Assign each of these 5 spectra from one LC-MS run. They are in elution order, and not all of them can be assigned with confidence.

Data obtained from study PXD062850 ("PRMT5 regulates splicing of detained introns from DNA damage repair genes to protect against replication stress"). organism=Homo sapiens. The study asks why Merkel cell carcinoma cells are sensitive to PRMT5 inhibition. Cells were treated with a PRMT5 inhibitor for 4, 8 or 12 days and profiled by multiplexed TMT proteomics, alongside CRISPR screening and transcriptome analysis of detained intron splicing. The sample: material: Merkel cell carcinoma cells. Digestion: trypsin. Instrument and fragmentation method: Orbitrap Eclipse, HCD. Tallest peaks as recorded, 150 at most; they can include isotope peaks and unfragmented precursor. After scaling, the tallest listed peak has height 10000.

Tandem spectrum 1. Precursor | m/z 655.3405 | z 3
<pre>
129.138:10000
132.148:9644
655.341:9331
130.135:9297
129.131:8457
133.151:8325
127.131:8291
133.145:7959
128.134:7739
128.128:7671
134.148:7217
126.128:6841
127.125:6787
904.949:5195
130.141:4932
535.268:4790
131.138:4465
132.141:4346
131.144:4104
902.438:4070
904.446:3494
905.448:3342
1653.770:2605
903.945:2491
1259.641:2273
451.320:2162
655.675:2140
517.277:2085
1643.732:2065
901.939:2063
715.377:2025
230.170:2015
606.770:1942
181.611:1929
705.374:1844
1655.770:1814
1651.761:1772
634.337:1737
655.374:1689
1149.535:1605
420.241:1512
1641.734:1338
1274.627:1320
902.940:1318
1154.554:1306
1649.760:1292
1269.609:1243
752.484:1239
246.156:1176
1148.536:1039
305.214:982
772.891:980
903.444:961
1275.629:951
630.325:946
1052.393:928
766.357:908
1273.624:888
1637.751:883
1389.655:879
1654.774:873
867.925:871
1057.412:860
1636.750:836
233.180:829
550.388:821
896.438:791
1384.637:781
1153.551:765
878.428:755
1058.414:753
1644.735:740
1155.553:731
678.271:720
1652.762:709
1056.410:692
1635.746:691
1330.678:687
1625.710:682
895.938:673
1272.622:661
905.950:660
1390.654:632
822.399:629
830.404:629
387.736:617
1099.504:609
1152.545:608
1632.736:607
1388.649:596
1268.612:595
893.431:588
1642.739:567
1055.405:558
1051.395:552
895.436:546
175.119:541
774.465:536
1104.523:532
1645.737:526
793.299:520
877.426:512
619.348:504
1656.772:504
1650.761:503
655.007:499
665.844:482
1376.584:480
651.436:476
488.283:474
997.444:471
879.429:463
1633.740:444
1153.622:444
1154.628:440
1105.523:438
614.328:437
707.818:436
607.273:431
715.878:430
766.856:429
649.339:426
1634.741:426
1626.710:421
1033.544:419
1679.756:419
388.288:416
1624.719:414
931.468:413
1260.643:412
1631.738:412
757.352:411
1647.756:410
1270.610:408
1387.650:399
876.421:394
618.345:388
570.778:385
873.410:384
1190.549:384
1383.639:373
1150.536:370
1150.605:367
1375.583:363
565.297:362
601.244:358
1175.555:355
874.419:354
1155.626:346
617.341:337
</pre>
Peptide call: no peptide assigned

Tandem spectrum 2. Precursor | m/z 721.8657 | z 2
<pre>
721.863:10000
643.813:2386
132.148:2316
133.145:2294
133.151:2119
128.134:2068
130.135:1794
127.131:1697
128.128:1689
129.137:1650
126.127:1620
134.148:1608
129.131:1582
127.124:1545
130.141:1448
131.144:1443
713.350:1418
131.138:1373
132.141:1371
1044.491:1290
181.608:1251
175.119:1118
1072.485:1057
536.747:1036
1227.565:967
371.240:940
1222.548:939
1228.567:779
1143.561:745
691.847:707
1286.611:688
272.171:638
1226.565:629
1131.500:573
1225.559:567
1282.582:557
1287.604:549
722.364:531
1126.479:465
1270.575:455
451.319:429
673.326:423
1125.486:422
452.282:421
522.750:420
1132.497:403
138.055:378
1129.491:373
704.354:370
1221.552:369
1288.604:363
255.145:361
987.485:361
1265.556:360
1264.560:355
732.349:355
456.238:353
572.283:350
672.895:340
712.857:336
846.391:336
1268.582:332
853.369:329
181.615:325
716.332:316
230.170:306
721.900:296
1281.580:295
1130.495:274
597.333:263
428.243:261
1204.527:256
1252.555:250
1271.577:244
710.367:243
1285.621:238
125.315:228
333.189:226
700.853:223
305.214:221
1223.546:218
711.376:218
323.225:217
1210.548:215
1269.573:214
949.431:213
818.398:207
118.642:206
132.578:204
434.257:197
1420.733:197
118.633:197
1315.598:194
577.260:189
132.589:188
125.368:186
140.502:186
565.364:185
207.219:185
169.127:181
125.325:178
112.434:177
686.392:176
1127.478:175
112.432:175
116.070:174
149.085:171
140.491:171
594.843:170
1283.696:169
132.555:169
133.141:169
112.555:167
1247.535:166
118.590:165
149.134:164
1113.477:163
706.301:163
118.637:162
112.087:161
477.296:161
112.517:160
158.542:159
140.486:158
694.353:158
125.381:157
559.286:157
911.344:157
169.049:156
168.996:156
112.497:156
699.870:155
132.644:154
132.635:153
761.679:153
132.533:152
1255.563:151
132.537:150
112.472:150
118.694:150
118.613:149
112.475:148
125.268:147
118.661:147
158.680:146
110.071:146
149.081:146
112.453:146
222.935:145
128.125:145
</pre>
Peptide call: (+304.21)-EFENPEVPR, carrying a sodium ion in place of a proton (+21.982 Da) at an undetermined site
Certainty: 0.90
Other contenders: none close
Interpreted peaks: 721.863 = p^2 | 132.148 = reporter | 133.145 = reporter | 133.151 = reporter | 128.134 = reporter | 130.135 = reporter | 127.131 = reporter | 128.128 = reporter | 129.137 = reporter | 126.127 = reporter | 134.148 = reporter | 129.131 = reporter | 127.124 = reporter | 130.141 = reporter | 131.144 = reporter | 713.350 = p-NH3^2 | 131.138 = reporter | 132.141 = reporter | 1044.491 = a6 | 175.119 = y1 | 1072.485 = b6 | 371.240 = y3 | 272.171 = y2 | 722.364 = p^2 iso1 | 704.354 = a3 | 255.145 = y2-NH3 | 987.485 = y8 | 732.349 = b3 | 456.238 = b1 | 712.857 = p-H2O^2 | 846.391 = b4 | 597.333 = y5 | 428.243 = a1 | 305.214 = tag ion | 818.398 = a4 | 133.141 = reporter | 112.087 = Imm-R-NH3 | 694.353 = y6-NH3 | 128.125 = reporter

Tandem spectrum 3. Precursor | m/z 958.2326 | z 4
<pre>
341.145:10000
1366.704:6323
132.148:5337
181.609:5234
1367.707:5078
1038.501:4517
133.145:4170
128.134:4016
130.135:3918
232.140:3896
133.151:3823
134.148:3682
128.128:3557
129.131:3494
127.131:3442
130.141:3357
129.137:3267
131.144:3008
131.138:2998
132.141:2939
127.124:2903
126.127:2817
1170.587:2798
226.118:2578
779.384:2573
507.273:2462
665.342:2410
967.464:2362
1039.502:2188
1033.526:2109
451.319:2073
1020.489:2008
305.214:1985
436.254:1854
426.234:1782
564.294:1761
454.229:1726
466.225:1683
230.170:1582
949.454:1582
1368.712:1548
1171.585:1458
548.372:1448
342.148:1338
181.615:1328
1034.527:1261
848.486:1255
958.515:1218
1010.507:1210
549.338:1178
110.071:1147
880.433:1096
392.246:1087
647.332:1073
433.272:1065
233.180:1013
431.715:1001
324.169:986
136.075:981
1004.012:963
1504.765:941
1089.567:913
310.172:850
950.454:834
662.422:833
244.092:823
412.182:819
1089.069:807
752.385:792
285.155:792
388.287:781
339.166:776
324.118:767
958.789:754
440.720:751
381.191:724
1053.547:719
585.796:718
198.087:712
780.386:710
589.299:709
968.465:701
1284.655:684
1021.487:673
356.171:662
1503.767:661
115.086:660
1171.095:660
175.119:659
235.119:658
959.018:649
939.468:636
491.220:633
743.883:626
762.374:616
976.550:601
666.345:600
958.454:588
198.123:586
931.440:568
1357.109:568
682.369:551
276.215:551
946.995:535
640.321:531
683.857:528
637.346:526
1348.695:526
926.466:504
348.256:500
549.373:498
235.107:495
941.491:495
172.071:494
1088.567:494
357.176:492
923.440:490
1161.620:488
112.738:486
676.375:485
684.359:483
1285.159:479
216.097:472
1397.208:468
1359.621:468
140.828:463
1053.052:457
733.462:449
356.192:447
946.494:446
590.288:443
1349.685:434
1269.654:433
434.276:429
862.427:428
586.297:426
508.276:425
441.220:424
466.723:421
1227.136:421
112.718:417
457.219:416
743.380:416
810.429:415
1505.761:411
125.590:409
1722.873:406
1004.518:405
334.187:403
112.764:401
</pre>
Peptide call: (+304.21)-SN(+0.98)GTNTSAPQDIYAVNGIAFHPVHGTLATVGSDGR
Certainty: 0.99
Other contenders: none close
Calculated mass: 3828.8992 Da; Explained intensity: 75%; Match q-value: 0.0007; Residues the ladder does not order: P9-Y13, V15-N16, G17-F20, G25-L27, A28-T29, G31-D33
Interpreted peaks: 341.145 = internal PQD | 1366.704 = y14 | 132.148 = reporter | 1367.707 = y14 iso1 | 1038.501 = b8 | 133.145 = reporter | 128.134 = reporter | 130.135 = reporter | 232.140 = y2 | 133.151 = reporter | 134.148 = reporter | 128.128 = reporter | 129.131 = reporter | 127.131 = reporter | 130.141 = reporter | 129.137 = reporter | 131.144 = reporter | 131.138 = reporter | 132.141 = reporter | 127.124 = reporter | 126.127 = reporter | 1170.587 = y12 | 226.118 = internal PQ | 779.384 = b5 | 507.273 = b2 | 665.342 = b4 | 967.464 = b7 | 1039.502 = b8 iso1 | 1033.526 = y11 | 1020.489 = b8-H2O | 305.214 = tag ion | 564.294 = b3 | 454.229 = internal PQDI | 949.454 = b7-H2O | 1368.712 = y14 iso2 | 1171.585 = y12 iso1 | 342.148 = internal PQD iso1 | 1034.527 = y11 iso1 | 1010.507 = a8 | 110.071 = Imm-H | 880.433 = b6 | 392.246 = b1 | 647.332 = b4-H2O | 136.075 = Imm-Y | 1504.765 = y15 iso1 | 1089.567 = y22^2 iso2 | 950.454 = b7-H2O iso1 | 244.092 = internal QD | 412.182 = internal APQD | 1089.069 = y22^2 iso1 | 752.385 = y15^2 | 285.155 = internal AVN | 1053.547 = y21^2 iso1 | 585.796 = y12^2 | 198.087 = internal TN-H2O | 780.386 = b5 iso1 | 968.465 = b7 iso1 | 1021.487 = b8-H2O iso1 | 356.171 = internal AFH | 1503.767 = y15 | 175.119 = y1 | 235.119 = internal HP | 939.468 = a7 | 491.220 = y5 | 743.883 = y15-H2O^2 iso1 | 762.374 = y8 | 666.345 = b4 iso1 | 198.123 = internal PQ-CO | 946.995 = y19^2 iso1 | 683.857 = y14^2 | 637.346 = a4 | 1348.695 = y14-H2O | 235.107 = internal YA | 172.071 = internal NG | 1088.567 = y22^2 | 357.176 = internal QDI | 684.359 = y14^2 iso1 | 216.097 = internal TN | 1053.052 = y21^2 | 356.192 = internal NGIA | 946.494 = y19^2 | 590.288 = y6 | 1269.654 = y13 | 862.427 = b6-H2O | 586.297 = y12^2 iso1 | 508.276 = b2 iso1 | 743.380 = y15-H2O^2 | 1505.761 = y15 iso2 | 334.187 = internal HPV

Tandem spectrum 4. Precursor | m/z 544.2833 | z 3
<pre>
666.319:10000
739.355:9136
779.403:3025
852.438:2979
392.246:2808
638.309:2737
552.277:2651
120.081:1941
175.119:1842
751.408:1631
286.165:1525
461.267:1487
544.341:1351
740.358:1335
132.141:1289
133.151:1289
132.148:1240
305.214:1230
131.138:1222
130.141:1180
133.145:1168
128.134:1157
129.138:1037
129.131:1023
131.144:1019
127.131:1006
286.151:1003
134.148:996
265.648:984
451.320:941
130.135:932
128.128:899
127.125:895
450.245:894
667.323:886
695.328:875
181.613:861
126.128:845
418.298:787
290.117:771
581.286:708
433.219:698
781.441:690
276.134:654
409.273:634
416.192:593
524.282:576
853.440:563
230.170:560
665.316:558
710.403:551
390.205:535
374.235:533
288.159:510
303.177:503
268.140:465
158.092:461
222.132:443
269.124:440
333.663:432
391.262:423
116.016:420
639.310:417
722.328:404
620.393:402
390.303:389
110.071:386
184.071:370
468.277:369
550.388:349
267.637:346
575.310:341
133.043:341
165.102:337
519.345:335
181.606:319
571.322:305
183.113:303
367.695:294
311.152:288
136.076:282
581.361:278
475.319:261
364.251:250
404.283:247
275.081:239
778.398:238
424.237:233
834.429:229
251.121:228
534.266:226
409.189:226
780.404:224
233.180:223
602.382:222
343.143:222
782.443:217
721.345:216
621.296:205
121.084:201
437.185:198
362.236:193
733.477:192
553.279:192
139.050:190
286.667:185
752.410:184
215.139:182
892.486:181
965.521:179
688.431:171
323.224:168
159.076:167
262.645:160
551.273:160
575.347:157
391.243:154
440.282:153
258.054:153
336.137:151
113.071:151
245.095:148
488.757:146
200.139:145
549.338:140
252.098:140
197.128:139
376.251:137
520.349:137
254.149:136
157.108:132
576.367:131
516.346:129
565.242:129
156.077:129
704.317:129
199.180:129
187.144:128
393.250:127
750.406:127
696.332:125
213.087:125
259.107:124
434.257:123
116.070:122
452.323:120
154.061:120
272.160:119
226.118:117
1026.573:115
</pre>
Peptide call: (+304.21)-SC(+57.02)NLITGMFQR
Certainty: 0.99
Other contenders: none close
Calculated mass: 1629.8292 Da; Explained intensity: 70%; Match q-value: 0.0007; Cleavage: one end was not made by the enzyme; Residues the ladder does not order: none
Interpreted peaks: 666.319 = b3 | 739.355 = y6 | 779.403 = b4 | 852.438 = y7 | 392.246 = b1 | 638.309 = y5 | 552.277 = b2 | 120.081 = Imm-F | 175.119 = y1 | 751.408 = a4 | 740.358 = y6 iso1 | 132.141 = reporter | 133.151 = reporter | 132.148 = reporter | 305.214 = tag ion | 131.138 = reporter | 130.141 = reporter | 133.145 = reporter | 128.134 = reporter | 129.138 = reporter | 129.131 = reporter | 131.144 = reporter | 127.131 = reporter | 286.151 = y2-NH3 | 134.148 = reporter | 130.135 = reporter | 128.128 = reporter | 127.125 = reporter | 450.245 = y3 | 667.323 = b3 iso1 | 126.128 = reporter | 290.117 = internal TGM | 581.286 = y4 | 433.219 = y3-NH3 | 276.134 = internal FQ | 524.282 = a2 | 853.440 = y7 iso1 | 303.177 = y2 | 158.092 = y1-NH3 | 639.310 = y5 iso1 | 722.328 = y6-NH3 | 133.043 = Imm-C(cam) | 364.251 = a1 | 275.081 = internal C(+57.02)N | 834.429 = y7-H2O | 534.266 = b2-H2O | 780.404 = b4 iso1 | 721.345 = y6-H2O | 121.084 = Imm-F iso1 | 437.185 = internal TGMF | 553.279 = b2 iso1 | 752.410 = a4 iso1 | 215.139 = internal IT | 892.486 = b5 | 965.521 = y8 | 159.076 = internal TG | 336.137 = internal GMF | 197.128 = internal IT-H2O | 254.149 = internal ITG-H2O | 157.108 = y1-H2O | 187.144 = internal IT-CO | 393.250 = b1 iso1 | 272.160 = internal ITG

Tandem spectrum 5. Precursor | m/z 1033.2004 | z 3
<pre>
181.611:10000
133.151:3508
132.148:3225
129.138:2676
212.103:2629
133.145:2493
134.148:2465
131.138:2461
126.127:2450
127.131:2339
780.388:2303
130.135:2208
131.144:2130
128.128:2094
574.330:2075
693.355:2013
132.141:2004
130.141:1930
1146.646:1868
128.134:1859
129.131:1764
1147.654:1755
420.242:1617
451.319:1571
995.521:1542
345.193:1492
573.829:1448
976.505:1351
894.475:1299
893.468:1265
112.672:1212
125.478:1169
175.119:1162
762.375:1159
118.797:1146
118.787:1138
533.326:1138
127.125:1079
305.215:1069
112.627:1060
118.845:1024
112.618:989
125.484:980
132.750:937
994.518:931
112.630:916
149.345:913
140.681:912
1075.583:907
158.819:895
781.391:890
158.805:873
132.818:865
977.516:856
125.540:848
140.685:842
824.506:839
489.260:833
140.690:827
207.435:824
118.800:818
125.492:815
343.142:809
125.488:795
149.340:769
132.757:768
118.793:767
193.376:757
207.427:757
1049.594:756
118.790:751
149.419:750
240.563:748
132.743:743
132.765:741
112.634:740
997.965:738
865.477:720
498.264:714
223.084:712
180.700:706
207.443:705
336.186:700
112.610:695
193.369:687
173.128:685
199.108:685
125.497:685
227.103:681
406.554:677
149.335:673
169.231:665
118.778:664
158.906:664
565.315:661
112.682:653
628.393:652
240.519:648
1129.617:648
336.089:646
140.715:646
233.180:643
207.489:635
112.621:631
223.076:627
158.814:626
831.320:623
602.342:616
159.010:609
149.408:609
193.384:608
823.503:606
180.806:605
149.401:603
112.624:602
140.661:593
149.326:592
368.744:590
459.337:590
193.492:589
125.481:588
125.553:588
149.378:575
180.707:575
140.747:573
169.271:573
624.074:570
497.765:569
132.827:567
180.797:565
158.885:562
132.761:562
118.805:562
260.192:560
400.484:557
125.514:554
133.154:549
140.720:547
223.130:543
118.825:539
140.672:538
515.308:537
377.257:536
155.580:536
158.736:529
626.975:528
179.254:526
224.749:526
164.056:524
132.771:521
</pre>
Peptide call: (+304.21)-DLC(+57.02)SITVSGEEIPNMPPEMQLK(+304.21) isolated at M+1
Certainty: 0.70
Other contenders: (+304.21)-DLC(+57.02)SITVSGEEIPN(+0.98)MPPEMQLK(+304.21) - 0.20
The extra dalton could be deamidation or an isotope peak.
Interpreted peaks (top candidate): 133.151 = reporter | 132.148 = reporter | 129.138 = reporter | 133.145 = reporter | 134.148 = reporter | 131.138 = reporter | 126.127 = reporter | 127.131 = reporter | 780.388 = b4 | 130.135 = reporter | 131.144 = reporter | 128.128 = reporter | 574.330 = y7^2 iso1 | 693.355 = b3 | 132.141 = reporter | 130.141 = reporter | 1146.646 = y7 | 128.134 = reporter | 129.131 = reporter | 1147.654 = y7 iso1 | 420.242 = b1 | 451.319 = y1 | 995.521 = b6 iso1 | 573.829 = y7^2 | 976.505 = b6-H2O | 894.475 = b5 iso1 | 893.468 = b5 | 762.375 = b4-H2O | 533.326 = b2 | 127.125 = reporter | 305.215 = tag ion | 994.518 = b6 | 1075.583 = b7-H2O | 781.391 = b4 iso1 | 977.516 = b6-H2O iso1 | 824.506 = y4 iso1 | 343.142 = internal PNM | 1049.594 = y6 | 865.477 = a5 | 565.315 = y7-NH3^2 | 1129.617 = y7-NH3 | 823.503 = y4 | 133.154 = reporter | 515.308 = b2-H2O